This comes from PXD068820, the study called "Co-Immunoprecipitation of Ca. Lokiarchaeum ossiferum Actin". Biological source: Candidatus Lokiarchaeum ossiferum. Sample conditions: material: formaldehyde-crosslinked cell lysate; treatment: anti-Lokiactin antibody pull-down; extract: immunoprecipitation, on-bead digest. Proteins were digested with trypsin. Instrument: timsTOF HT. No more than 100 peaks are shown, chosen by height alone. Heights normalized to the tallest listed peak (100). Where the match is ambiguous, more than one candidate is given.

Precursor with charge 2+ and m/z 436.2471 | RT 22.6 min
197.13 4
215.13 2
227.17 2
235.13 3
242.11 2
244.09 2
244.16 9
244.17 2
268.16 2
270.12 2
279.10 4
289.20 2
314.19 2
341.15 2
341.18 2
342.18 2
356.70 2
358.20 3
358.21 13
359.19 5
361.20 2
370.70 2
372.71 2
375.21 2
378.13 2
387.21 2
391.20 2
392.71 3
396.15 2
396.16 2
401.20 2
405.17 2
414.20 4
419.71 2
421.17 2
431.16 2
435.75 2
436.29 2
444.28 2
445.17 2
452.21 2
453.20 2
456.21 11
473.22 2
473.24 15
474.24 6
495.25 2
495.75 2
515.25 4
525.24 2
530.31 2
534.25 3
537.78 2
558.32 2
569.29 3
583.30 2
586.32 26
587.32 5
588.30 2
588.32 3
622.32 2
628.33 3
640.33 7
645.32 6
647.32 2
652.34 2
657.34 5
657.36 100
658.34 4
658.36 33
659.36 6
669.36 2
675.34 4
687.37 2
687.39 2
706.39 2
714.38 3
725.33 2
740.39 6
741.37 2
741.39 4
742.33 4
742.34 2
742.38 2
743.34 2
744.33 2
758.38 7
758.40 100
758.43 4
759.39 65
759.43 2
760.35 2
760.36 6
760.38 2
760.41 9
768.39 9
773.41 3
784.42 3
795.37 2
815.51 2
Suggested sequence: ITALDNPK
Chance of being right: 99%
Mods: none
Theoretical neutral mass: 870.4811 Da
Error: -1.6 ppm
Matched intensity: 58%
Bond coverage: 6 of 7
Protein match: Phosphoenolpyruvate carboxykinase [GTP] (pckG, A0ABY6HWC6)
Taxon: Candidatus Lokiarchaeum
Matched peaks: 657.36: y6+ | 758.40: y7+ | 658.36: y6+ isotope | 586.32: y5+ | 473.24: y4+ | 358.21: y3+ | 456.21: y4-NH3+ | 244.16: y2+ | 640.33: y6-NH3+ | 474.24: y4+ isotope | 659.36: y6+ 2nd isotope | 740.39: y7-H2O+ | 587.32: y5+ isotope | 414.20: internal ALDN | 741.39: y7-H2O+ isotope | 197.13: b2-H2O+ | 569.29: y5-NH3+ | 628.33: b6+ | 341.18: y3-NH3+ | 741.37: y7-NH3+ | 370.70: y7-H2O++